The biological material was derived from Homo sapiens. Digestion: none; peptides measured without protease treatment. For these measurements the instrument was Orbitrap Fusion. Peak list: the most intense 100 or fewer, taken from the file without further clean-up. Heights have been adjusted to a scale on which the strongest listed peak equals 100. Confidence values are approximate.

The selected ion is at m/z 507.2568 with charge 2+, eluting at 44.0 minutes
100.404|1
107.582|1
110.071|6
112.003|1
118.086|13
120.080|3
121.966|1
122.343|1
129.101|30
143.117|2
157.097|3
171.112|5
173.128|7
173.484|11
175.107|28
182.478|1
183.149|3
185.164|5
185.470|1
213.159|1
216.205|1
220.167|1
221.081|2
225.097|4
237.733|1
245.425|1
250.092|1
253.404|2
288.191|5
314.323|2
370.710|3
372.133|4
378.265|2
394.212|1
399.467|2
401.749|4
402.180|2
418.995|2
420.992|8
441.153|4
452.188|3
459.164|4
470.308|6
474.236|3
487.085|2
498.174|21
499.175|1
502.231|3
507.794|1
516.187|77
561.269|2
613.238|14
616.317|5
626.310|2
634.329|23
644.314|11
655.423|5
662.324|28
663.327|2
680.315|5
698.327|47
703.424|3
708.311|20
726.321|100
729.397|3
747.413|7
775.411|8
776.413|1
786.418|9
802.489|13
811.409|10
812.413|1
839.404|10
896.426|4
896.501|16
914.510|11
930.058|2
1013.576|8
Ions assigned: 118.086 y1 +V, 175.107 y2 +G, 288.191 y3 +I, 225.097 b2 +HS, 372.133 b3 +M[+15.9949], 459.164 b4 +S, 516.187 b5 +G, 613.238 b6 +P, 726.321 b7 +L, 839.404 b8 +I, 896.426 b9 +G, 157.097 y2-H2O, 441.153 b4-H2O, 452.188 b5-CH4SO, 498.174 b5-H2O, 662.324 b7-CH4SO, 708.311 b7-H2O, 775.411 b8-CH4SO, 698.327 a7, 811.409 a8, 143.117 int. IG-CO, 171.112 int. IG, 110.071 imm. H, 499.175 b5-H2O isotope, 663.327 b7-CH4SO isotope, 776.413 b8-CH4SO isotope, 812.413 a8 isotope
Proposed peptide: HSM[+15.9949]SGPLIGV
Confidence in the match: 0.99
Other candidates: none
Modified residues: oxidation on M3
Calculated mass: 1012.5012 Da
Precursor error: -2.1 ppm
Explained intensity: 64%
Bond coverage: 8 of 9
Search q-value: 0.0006
Organism: Homo sapiens
Residues whose order the peaks leave open: H1-S2